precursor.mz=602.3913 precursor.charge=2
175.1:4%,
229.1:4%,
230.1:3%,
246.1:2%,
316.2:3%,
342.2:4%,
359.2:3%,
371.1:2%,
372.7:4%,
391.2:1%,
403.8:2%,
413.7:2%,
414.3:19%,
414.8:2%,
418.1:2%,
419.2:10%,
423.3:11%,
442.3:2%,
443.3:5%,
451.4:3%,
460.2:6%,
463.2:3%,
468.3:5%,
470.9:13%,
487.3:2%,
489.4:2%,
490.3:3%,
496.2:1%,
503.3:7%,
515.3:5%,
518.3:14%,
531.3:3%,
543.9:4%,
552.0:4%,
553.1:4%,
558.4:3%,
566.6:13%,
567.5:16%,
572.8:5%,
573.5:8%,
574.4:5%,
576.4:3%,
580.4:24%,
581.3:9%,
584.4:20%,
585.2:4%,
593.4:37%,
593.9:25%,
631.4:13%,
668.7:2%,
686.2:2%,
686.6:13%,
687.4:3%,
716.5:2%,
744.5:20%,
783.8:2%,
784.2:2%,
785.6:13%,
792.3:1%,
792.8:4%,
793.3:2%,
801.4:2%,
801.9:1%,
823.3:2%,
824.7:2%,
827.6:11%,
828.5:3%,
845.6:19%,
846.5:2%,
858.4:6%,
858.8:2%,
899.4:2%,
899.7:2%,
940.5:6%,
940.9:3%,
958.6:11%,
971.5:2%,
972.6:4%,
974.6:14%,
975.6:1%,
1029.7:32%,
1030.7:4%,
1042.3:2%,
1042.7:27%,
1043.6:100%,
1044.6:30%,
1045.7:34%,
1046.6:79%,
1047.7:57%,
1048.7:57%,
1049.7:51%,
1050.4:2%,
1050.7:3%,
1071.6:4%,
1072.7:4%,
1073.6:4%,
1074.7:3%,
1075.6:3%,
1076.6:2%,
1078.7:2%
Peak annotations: 175.1 -> y1 +R, 246.1 -> y2 +A, 359.2 -> y3 +L, 460.2 -> y4 +T, 573.5 -> y5 +L, 686.6 -> y6 +L, 785.6 -> y7 +V, 419.2 -> b1 +[TMTpro]-N, 518.3 -> b2 +V, 631.4 -> b3 +L, 744.5 -> b4 +L, 845.6 -> b5 +T, 958.6 -> b6 +L, 1029.7 -> b7 +A, 229.1 -> y2-NH3, 342.2 -> y3-NH3, 443.3 -> y4-NH3, 827.6 -> b5-H2O, 940.5 -> b6-H2O, 490.3 -> a2, 593.4 -> precursor-H2O++, 846.5 -> b5 iso1, 1030.7 -> b7 iso1
Call: [TMTpro]-NVLLTLAR
Conf.: 99%
Also possible: none close
Modifications: a TMTpro tag on the N-terminus
Monoisotopic mass: 1202.7671 Da
Explained intensity: 24%
Cleavages seen: 7 of 7
Taxon: Streptomyces formicae
Observed mass: 1202.768 Da
Residues the ladder does not order: none

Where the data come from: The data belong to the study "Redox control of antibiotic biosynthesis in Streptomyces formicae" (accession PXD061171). The sample material stems from Streptomyces formicae. Recorded for this sample: material: whole-cell biomass; medium: SFM agar; time: 5 days growth. enzyme=trypsin. Instrument used: Orbitrap Eclipse. Fragmentation used: CID. Expect fragment mass errors of up to 0.5 m/z.